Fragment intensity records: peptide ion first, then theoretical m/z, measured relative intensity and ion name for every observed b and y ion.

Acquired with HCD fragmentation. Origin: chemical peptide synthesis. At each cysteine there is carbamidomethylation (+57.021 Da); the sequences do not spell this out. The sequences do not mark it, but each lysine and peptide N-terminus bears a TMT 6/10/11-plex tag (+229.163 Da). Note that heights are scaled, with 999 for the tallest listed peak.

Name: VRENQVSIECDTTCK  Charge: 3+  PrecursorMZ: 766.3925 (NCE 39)
243.174 30 b2^2
268.657 50 y2^2
307.695 50 b3^2
319.181 20 y3^2
329.239 40 b1
364.716 150 b4^2
376.276 460 y1
428.746 490 b5^2
478.280 330 b6^2
485.340 20 b2
507.233 20 y6^2
521.796 999 b7^2
536.306 639 y2
578.338 240 b8^2
614.382 30 b3
637.354 460 y3
642.859 440 b9^2
722.874 50 b10^2
728.425 70 b4
738.402 450 y4
780.388 360 b11^2
830.912 20 b12^2
853.429 250 y5
856.484 110 b5
955.552 70 b6
1013.459 220 y6
1042.584 150 b7
1142.502 150 y7
1155.668 50 b8
1255.586 30 y8
1284.711 50 b9
1342.618 30 y9
1559.769 20 b11

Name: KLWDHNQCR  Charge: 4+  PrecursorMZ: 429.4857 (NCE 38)
175.119 280 y1
294.218 130 b1^2
335.150 90 y2
350.760 190 b2^2
357.659 40 y5^2
380.231 60 b5^3
418.245 50 b6^3
443.799 90 b3^2
463.208 160 y3
501.313 999 b4^2
569.842 50 b5^2
577.251 270 y4
587.428 20 b1
714.310 40 y5
829.337 20 y6
1001.618 10 b4

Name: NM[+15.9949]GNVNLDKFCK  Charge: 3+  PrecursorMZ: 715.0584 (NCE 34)
344.213 150 b1
376.276 120 y1
491.249 40 b2
520.820 999 y4^2
536.306 130 y2
578.333 80 y5^2
634.875 60 y6^2
662.313 40 b4
683.375 170 y3
691.897 90 y7^2
730.900 40 b9^2
741.431 40 y8^2
761.381 20 b5
798.453 30 y9^2
804.434 30 b10^2
826.963 170 y10^2
875.424 30 b6
1103.535 80 b8
1155.660 40 y5
1382.787 20 y7

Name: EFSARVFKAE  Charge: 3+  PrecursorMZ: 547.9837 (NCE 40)
148.060 260 y1
219.098 190 y2
359.213 639 b1
410.729 669 b5^2
460.264 60 b6^2
489.800 80 y6^2
506.281 450 b2
525.319 80 y7^2
568.835 200 y8^2
576.355 699 y3
593.313 729 b3
642.369 869 y9^2
664.350 430 b4
723.424 999 y4
822.492 599 y5
1066.588 120 b7

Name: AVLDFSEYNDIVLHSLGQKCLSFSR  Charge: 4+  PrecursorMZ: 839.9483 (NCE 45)
175.119 110 y1
262.151 20 y2
301.207 260 b1
400.276 350 b2
409.219 20 y3
496.251 40 y4
513.360 220 b3
563.816 30 y7^2
609.336 30 y5
628.387 999 b4
656.356 50 y9^2
712.898 50 y10^2
756.414 130 y11^2
769.366 40 y6
775.455 270 b5
824.943 110 y12^2
862.487 210 b6
863.476 70 b19^3
881.485 40 y13^2
931.019 20 y14^2
991.530 320 b7
1126.624 40 y7
1154.593 50 b8
1268.636 30 b9
1294.710 20 b19^2
1311.704 60 y9
1383.663 60 b10
1424.788 30 y10
1511.820 60 y11

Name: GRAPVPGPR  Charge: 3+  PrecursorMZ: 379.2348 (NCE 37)
175.119 420 y1
213.627 60 y4^2
222.150 390 b2^2
257.669 30 b3^2
272.172 100 y2
287.192 40 b1
306.195 60 b4^2
329.193 120 y3
355.729 160 b5^2
404.256 60 b6^2
426.246 999 y4
432.766 240 b7^2
443.293 30 b2
514.330 20 b3
611.383 20 b4
622.367 280 y6
693.404 170 y7
710.451 70 b5